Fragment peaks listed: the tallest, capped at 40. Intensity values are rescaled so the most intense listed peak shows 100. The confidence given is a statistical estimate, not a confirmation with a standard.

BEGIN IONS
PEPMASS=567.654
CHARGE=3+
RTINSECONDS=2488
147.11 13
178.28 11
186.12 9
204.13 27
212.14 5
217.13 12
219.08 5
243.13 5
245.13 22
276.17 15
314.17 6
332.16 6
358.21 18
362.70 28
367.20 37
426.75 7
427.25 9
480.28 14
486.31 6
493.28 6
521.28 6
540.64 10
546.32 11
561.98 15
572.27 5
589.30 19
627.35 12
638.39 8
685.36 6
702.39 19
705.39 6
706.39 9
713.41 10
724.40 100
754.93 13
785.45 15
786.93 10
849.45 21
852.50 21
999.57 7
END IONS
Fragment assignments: 147.11 y1 +K | 204.13 y2 +G | 367.20 y3 +Y | 480.28 y4 +I | 627.35 y5 +F | 724.40 y6 +P | 362.70 y6++ | 852.50 y7 +K | 426.75 y7++ | 999.57 y8 +F | 713.41 y12++ | 786.93 y13++ +M(+15.99) | 589.30 b5 | 702.39 b6 +L | 849.45 b7 +F | 186.12 y2-H2O | 754.93 y13-CH4SO++ | 212.14 b2-CH4SO | 572.27 b5-NH3 | 638.39 b6-CH4SO | 685.36 b6-NH3 | 785.45 b7-CH4SO | 546.32 p-CH4SO+++ | 561.98 p-NH3+++ | 217.13 int. PF-CO | 219.08 int. M(+15.99)A | 243.13 int. LE | 245.13 int. PF | 276.17 int. FK | 314.17 int. ALE | 332.16 int. M(+15.99)AL | 358.21 int. PFI | 427.25 int. ALEL | 486.31 int. LFKP | 521.28 int. PFIY
ID: KM(+15.99)ALELFKPFIYGK, probability 99%
Explained intensity: 93%; Bond coverage: 11 of 13; Source protein: DNA-directed RNA polymerase subunit beta' (rpoC, P0A8T8); Position in protein: 371-384; Protein's organism: Escherichia coli

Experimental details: The sample is from Escherichia coli. The sample: run type: fraction series; strain: K12; material: affinity pull-down eluate from cell lysate; genotype: SPA-tagged nusG; treatment: anti-FLAG pull-down, bait NusG; extract: sulfo-SDA crosslinked tryptic peptides, peptide size exclusion fraction; fraction: SEC fraction 08. Digestion: trypsin. MS instrument: Orbitrap Fusion Lumos.